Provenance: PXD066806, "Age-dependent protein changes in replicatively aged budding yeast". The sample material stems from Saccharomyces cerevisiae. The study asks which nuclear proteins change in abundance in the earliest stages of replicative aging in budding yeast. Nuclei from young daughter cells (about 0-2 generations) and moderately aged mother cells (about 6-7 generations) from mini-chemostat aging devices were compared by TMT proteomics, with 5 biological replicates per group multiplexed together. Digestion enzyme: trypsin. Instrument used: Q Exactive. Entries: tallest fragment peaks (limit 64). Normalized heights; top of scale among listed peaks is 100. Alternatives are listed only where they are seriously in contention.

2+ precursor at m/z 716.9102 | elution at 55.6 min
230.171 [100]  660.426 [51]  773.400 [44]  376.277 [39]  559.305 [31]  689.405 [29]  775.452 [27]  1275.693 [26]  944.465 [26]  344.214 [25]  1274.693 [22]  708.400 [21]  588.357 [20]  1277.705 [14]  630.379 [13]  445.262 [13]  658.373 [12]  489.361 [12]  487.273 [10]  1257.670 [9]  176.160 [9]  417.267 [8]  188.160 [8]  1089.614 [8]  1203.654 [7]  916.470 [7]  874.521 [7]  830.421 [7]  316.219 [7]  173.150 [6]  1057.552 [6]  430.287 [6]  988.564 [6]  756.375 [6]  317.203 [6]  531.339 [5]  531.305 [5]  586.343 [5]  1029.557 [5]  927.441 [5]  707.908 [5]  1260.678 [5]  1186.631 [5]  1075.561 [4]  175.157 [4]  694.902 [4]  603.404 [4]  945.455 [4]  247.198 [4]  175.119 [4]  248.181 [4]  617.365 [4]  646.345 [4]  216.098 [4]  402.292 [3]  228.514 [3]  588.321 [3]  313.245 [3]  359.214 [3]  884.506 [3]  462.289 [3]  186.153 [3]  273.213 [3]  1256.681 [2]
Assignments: y1 = 376.277, y2 = 489.361, y3 = 603.404, y4 = 660.426, y5 = 775.452, y6 = 874.521, y7 = 988.564, y8 = 1089.614, b1 = 344.214, b2 = 445.262, b3 = 559.305, b4 = 658.373, b5 = 773.400, b6 = 830.421, b7 = 944.465, b8 = 1057.552, b5-NH3 = 756.375, b7-NH3 = 927.441, a1 = 316.219, a2 = 417.267, a3 = 531.305, a4 = 630.379, a7 = 916.470, a8 = 1029.557, parent-H2O²⁺ = 707.908, parent-NH3²⁺ = 708.400, int(TN) = 216.098, cleaved tag = 230.171
Peptide call: [TMT6plex]-NTNVDGNIK[TMT6plex], 0.99
Formula: C55[13C]8H107N15[15N]2O20; Calculated monoisotopic mass: 1431.8087 Da; Error: -2.0 ppm; Intensity explained: 66%; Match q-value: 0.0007; Peptide ends: one end was not made by the enzyme; Order taken from the database: none